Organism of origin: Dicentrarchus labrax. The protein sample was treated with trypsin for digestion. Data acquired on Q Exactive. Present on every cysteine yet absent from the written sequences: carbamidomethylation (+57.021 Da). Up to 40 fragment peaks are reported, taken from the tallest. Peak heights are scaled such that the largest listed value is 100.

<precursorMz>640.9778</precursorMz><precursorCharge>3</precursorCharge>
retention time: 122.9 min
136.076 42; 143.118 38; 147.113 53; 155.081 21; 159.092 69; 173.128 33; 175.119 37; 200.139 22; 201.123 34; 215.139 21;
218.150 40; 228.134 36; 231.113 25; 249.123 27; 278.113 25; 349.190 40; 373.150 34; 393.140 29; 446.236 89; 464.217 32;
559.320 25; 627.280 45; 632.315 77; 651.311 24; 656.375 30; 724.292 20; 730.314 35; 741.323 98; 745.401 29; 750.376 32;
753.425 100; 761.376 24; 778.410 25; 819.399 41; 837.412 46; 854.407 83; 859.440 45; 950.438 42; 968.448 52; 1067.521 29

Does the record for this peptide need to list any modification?
No, none.

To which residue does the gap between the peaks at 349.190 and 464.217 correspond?
Gap: 115.027 | Match: aspartate (D) | Residue mass: 115.027

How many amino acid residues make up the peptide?
Peptide length = 17 residues.

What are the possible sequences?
{"GIDIHDVSMVLNYDMAK": "99%"}

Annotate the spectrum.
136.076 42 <imm Y>; 143.118 38 <a2>; 147.113 53 <y1>; 155.081 21 <?>; 159.092 69 <?>; 173.128 33 <?>; 175.119 37 <?>; 200.139 22 <y2-H2O>; 201.123 34 <y2-NH3>; 215.139 21 <?>;
218.150 40 <y2>; 228.134 36 <LN internal>; 231.113 25 <?>; 249.123 27 <?>; 278.113 25 <NY internal>; 349.190 40 <y3>; 373.150 34 <?>; 393.140 29 <NYD internal>; 446.236 89 <?>; 464.217 32 <y4>;
559.320 25 <?>; 627.280 45 <y5>; 632.315 77 <?>; 651.311 24 <b6>; 656.375 30 <?>; 724.292 20 <y6-NH3>; 730.314 35 <?>; 741.323 98 <y6>; 745.401 29 <?>; 750.376 32 <b7>;
753.425 100 <?>; 761.376 24 <?>; 778.410 25 <?>; 819.399 41 <b8-H2O>; 837.412 46 <b8>; 854.407 83 <y7>; 859.440 45 <?>; 950.438 42 <b9-H2O>; 968.448 52 <b9>; 1067.521 29 <b10>
Probably mixed in: FSWNLWPSSR/2 at m/z 640.31, with 175.119 y1 | 446.236 y4 | 632.315 y5 | 745.401 y6 | 859.440 y7